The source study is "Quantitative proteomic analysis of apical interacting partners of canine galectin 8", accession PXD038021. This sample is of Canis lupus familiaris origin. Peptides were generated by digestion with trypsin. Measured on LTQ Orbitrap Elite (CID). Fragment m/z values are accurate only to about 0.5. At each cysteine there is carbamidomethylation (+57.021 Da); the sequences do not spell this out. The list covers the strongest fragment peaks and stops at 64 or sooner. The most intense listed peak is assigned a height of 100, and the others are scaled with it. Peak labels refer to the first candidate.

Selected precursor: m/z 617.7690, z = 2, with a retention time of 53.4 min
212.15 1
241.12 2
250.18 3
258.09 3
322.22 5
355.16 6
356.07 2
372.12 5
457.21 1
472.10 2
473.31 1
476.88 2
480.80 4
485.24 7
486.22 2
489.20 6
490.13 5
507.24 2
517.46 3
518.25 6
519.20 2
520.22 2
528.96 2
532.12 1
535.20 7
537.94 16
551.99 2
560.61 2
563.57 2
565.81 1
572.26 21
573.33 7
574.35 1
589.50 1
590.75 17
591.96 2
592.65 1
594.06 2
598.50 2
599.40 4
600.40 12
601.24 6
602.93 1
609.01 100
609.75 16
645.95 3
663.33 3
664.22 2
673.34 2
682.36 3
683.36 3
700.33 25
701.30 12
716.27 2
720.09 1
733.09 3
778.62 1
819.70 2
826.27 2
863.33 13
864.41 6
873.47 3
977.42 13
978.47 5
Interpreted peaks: 258.09 b2, 322.22 y2, 355.16 b3-NH3, 356.07 b3-NH3 13C, 372.12 b3, 485.24 y3, 486.22 y3 13C, 489.20 y7^2, 518.25 b4-NH3, 519.20 b4-NH3 13C, 535.20 b4, 537.94 y8^2, 572.26 y4, 573.33 y4 13C, 609.01 p-H2O^2, 609.75 p-NH3^2, 663.33 b5, 682.36 y5-H2O, 683.36 y5-NH3, 700.33 y5, 701.30 y5 13C, 863.33 y6, 864.41 y6 13C, 977.42 y7, 978.47 y7 13C
Candidates: {"CPNYQSYFR": "99%"}
Modifications: only the fixed ones
Bond coverage: 7 of 8
Peptide ends: one end was not made by the enzyme
Stretches of unproven order: F8-R9